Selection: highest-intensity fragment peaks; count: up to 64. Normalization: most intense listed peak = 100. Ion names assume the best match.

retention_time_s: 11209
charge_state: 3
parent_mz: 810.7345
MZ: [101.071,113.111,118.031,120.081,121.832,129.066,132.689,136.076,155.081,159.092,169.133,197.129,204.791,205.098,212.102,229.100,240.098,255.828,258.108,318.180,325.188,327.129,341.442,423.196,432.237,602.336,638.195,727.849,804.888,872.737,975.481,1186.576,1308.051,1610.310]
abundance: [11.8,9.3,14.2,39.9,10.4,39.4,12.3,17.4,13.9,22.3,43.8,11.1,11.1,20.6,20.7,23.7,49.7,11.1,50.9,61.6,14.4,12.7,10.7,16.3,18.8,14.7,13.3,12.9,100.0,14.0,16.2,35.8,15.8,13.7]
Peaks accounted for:
* 432.24 = y3
* 602.34 = y5
* 1186.58 = y11
* 727.85 = y15++
* 804.89 = y17++
* 975.48 = y20++
* 205.10 = b2
* 318.18 = b3
* 155.08 = internal-PG
* 212.10 = internal-PGG
* 229.10 = internal-PM
* 325.19 = internal-LPGG
* 423.20 = internal-PGGPGG
* 120.08 = F immonium
* 136.08 = Y immonium
* 159.09 = W immonium
Candidate: GFIYPMLPGGPGGPGSEDVAVWAR (90%)
Modifications: none
Calculated mass: 2429.1838 Da
Precursor error: -0.9 ppm
Intensity explained: 56%
Bonds covered: 8 of 23
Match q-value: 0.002
Stretches of unproven order: G1-F2, P5-L7, P8-G9, G10-G13, P14-V19, A20-V21, W22-R24

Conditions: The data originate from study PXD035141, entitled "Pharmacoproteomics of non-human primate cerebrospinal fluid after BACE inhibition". The sample was taken from Macaca mulatta. Recorded for this sample: material: cerebrospinal fluid. The proteins were cleaved with trypsin. The instrument was Q Exactive, and the fragmentation method was HCD.